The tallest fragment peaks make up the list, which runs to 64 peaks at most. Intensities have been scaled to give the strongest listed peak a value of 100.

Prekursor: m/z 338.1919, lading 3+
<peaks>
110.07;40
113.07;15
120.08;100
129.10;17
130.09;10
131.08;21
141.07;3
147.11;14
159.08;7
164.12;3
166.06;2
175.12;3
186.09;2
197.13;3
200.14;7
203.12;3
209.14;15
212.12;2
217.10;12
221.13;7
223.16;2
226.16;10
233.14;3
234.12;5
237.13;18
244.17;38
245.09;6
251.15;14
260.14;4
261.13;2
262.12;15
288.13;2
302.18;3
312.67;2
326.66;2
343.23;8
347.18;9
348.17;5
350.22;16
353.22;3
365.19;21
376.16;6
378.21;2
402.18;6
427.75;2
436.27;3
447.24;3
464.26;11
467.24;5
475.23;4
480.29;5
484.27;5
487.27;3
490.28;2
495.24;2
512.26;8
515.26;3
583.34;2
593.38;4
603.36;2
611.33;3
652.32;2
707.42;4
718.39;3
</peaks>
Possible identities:
#1 GTFNIHVPK | 99%
PTMs: none; Elemental formula: C47H73N13O12; Monoisotopic mass: 1011.5502 Da; Mass error: +3.7 ppm; Backbone bonds with an ion: 7 of 8; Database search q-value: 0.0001; Protein's organism: Mus musculus
Peaks accounted for: 110.07 [immonium H], 120.08 [immonium F], 129.10 [y1-H2O], 130.09 [y1-NH3], 131.08 [a2], 141.07 [b2-H2O], 147.11 [y1], 159.08 [b2], 197.13 [internal VP], 209.14 [internal HV-CO], 223.16 [internal IH-CO], 226.16 [y2-H2O], 234.12 [internal FN-CO], 237.13 [internal HV], 244.17 [y2], 251.15 [internal IH], 262.12 [internal FN], 288.13 [b3-H2O], 326.66 [b6-H2O++], 343.23 [y3], 350.22 [internal IHV], 365.19 [internal NIH], 402.18 [b4-H2O], 427.75 [y7++], 464.26 [internal NIHV], 480.29 [y4], 512.26 [internal FNIH], 515.26 [b5-H2O], 593.38 [y5], 652.32 [b6-H2O], 707.42 [y6]

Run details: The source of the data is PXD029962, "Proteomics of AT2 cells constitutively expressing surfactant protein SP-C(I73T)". The sample originates from Mus musculus. Experimental condition: strain: C57BL/6J; material: isolated lung alveolar type 2 cells; genotype: Sftpc I73T knock-in with Emc3 deletion in AT2 cells (I73T/CreERT;Emc3 flox/flox). Enzyme used for proteolysis: trypsin. How were the spectra acquired? On Q Exactive HF, using HCD.